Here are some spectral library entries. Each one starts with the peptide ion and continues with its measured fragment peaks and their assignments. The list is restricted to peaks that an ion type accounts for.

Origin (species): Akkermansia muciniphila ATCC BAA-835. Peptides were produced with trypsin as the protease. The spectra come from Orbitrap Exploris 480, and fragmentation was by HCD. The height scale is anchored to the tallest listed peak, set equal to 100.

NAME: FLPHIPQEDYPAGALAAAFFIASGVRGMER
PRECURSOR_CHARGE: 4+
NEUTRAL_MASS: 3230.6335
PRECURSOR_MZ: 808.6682
mz  rel_int  assignment
120.081  15  immonium F
136.076  37  immonium Y
141.102  9  PA-CO internal
169.097  10  PA internal
175.119  7  y1
226.118  13  PQ internal
233.165  16  a2
235.119  14  PH internal
261.160  7  b2
297.156  14  PAGA internal
348.203  10  LPH internal
410.240  7  PAGAL internal
470.188  8  PQED internal
495.272  8  b4
539.271  10  b9^2+
580.361  8  a5
608.355  29  b5
611.820  8  y11^2+
664.688  30  y20^3+
685.356  17  y12^2+
720.875  27  y13^2+
756.393  49  y14^2+
768.877  6  b14^2+
791.911  76  y15^2+
848.454  44  y16^2+
883.975  17  y17^2+
912.484  76  y18^2+
945.462  5  y9-NH3
948.001  50  y19^2+
996.529  100  y20^2+
1077.537  23  b9
1078.054  5  y21^2+
1212.609  4  a10
1240.600  28  b10
END
Confidence: 0.99

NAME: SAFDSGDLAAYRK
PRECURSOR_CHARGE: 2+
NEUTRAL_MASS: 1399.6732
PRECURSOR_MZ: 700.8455
mz  rel_int  assignment
120.081  100  immonium F
129.102  10  y1-H2O
131.081  39  a2
159.076  36  b2
235.108  7  AY internal
263.103  23  FD internal
303.214  9  y2
306.145  12  b3
334.140  5  AFD internal
350.135  8  FDS internal
421.172  15  b4
466.278  14  y3
490.762  27  y9^2+
537.314  32  y4
548.275  19  y10^2+
608.352  44  y5
612.804  9  y11-H2O^2+
621.809  60  y11^2+
657.328  11  y12^2+
680.251  7  b7
691.839  9  p-H2O^2+
721.436  47  y6
836.463  21  y7
893.485  60  y8
962.510  5  y9-H2O
980.517  84  y9
1077.533  8  y10-H2O
1095.543  89  y10
1242.612  31  y11
END
Confidence: 0.99

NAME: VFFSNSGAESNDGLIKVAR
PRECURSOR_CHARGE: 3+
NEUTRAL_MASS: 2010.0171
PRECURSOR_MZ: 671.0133
mz  rel_int  assignment
120.081  100  immonium F
219.149  81  a2
246.156  13  y2
247.144  48  b2
345.224  17  y3
473.320  22  y4
536.808  16  y10^2+
586.405  15  y5
601.331  16  y11^2+
665.359  35  y13^2+
708.875  28  y14^2+
756.512  30  y7
765.898  22  y15^2+
800.905  14  y16-NH3^2+
809.412  38  y16^2+
871.540  13  y8
874.439  13  b17-H2O^2+
882.949  42  y17^2+
985.586  16  y9
1072.611  33  y10
1201.654  20  y11
END
Confidence: 0.99

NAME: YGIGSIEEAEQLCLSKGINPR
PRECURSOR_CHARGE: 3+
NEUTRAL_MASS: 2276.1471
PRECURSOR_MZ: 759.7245
mz  rel_int  assignment
136.076  48  immonium Y
143.118  13  GI-CO internal
171.113  8  GI internal
193.097  7  a2
221.092  36  b2
272.172  11  y2
334.176  7  b3
386.216  13  y3
391.196  7  b4
460.220  8  b5-H2O
556.320  37  y5
614.844  7  y11^2+
679.366  15  y12^2+
684.417  16  y6
714.885  27  y13^2+
753.721  9  p-H2O^3+
770.896  6  y14-NH3^2+
771.447  28  y7
779.406  32  y14^2+
834.924  9  y15-H2O^2+
835.424  13  y15-H2O^2+ M+1
843.929  67  y15^2+
884.535  15  y8
900.469  31  y16^2+
943.987  29  y17^2+
963.488  13  y18-H2O^2+
972.497  100  y18^2+
987.540  39  y9
1029.045  9  y19^2+
1057.555  13  y20^2+
1058.050  19  y20^2+ M+1
1100.624  25  y10
1228.683  18  y11
1357.725  12  y12
1428.770  10  y13
END
Confidence: 0.99